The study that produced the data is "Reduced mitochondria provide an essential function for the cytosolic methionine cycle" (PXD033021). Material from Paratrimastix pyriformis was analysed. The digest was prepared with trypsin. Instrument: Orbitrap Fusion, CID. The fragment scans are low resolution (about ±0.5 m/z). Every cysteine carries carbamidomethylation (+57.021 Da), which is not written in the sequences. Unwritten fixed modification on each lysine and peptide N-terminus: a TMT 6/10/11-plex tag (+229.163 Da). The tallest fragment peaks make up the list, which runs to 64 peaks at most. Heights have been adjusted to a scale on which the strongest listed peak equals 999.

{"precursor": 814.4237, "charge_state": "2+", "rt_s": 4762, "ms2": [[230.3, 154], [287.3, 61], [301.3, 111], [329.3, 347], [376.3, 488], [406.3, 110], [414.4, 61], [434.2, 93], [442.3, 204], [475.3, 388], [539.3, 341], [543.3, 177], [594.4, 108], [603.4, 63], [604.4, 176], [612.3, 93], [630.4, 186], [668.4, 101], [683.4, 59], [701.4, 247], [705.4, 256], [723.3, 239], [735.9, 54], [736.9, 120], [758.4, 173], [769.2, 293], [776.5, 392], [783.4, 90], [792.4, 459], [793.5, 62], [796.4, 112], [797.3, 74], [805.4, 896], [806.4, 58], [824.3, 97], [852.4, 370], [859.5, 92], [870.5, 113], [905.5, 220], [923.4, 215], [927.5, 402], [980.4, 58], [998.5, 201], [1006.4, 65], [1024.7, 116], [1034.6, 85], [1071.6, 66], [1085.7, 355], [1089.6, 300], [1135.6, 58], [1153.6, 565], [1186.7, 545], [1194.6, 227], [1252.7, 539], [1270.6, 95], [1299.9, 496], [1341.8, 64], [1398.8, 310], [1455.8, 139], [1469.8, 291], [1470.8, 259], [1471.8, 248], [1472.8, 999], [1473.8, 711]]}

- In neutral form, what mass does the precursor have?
  Taking the proton mass 1.00728 off the m/z and then multiplying by 2 gives 1626.833 Da.

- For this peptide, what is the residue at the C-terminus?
  Lysine, written K.

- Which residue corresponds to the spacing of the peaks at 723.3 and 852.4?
  They sit 129.1 apart, and that matches glutamate (E) (residue mass 129.0).

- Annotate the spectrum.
  b1: 287.3
y1: 376.3
a2: 406.3
b2: 434.2
y2: 475.3
b3: 594.4
y3: 604.4
y4 or b4-H2O: 705.4
b4: 723.3
y5-H2O: 758.4
y5: 776.5
parent-H2O²⁺: 805.4
b5: 852.4
y6: 905.5
b6: 923.4
b7-H2O: 1006.4
b7: 1024.7
y7: 1034.6
b8-H2O: 1135.6
b8: 1153.6
y8: 1194.6
b9: 1252.7
y9: 1341.8

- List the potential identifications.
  {"GFCEEATEVK": "near certain"}